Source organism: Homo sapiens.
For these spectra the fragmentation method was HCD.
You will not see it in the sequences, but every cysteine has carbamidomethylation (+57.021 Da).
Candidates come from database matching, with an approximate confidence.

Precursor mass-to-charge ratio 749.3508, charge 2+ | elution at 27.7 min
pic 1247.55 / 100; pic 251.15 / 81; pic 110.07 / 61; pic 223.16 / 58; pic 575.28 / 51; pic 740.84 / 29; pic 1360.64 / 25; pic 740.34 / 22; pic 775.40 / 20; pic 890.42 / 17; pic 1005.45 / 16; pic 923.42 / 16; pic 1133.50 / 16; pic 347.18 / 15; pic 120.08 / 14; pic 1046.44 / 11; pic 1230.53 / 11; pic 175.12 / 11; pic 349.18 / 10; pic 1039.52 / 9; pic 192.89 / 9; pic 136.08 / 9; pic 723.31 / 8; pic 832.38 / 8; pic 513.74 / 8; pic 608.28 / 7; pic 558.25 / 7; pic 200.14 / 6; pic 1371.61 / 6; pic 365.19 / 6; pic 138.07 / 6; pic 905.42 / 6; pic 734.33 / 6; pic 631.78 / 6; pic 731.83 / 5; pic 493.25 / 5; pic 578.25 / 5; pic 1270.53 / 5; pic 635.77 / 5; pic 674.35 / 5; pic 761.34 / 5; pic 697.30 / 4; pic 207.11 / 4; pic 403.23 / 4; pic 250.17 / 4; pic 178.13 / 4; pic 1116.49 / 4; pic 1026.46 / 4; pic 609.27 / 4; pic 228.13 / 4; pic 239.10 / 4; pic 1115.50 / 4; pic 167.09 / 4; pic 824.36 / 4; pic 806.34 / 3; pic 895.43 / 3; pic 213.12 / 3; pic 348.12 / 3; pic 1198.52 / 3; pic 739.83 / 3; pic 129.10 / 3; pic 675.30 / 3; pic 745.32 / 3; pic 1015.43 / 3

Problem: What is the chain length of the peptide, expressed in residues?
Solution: Number of residues: 13.

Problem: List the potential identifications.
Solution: HLNQDDTVPESSR
Certainty: 99%

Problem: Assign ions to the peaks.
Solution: 1247.55 [y11]; 251.15 [b2]; 110.07 [immonium H]; 223.16 [a2]; 575.28 [y5]; 740.84 [p-NH3(2+)]; 1360.64 [y12]; 740.34 [p-H2O(2+)]; 775.40 [y7]; 890.42 [y8]; 1005.45 [y9]; 923.42 [b8]; 1133.50 [y10]; 347.18 [b3-H2O]; 1230.53 [y11-NH3]; 175.12 [y1]; 349.18 [y3]; 723.31 [b6]; 608.28 [b5]; 558.25 [y5-NH3]; 200.14 [internal-LN-CO]; 365.19 [b3]; 905.42 [b8-H2O]; 493.25 [b4]; 674.35 [y6]; 1116.49 [y10-NH3]; 228.13 [internal-LN]; 1115.50 [y10-H2O]; 824.36 [b7]; 806.34 [b7-H2O]; 895.43 [a8]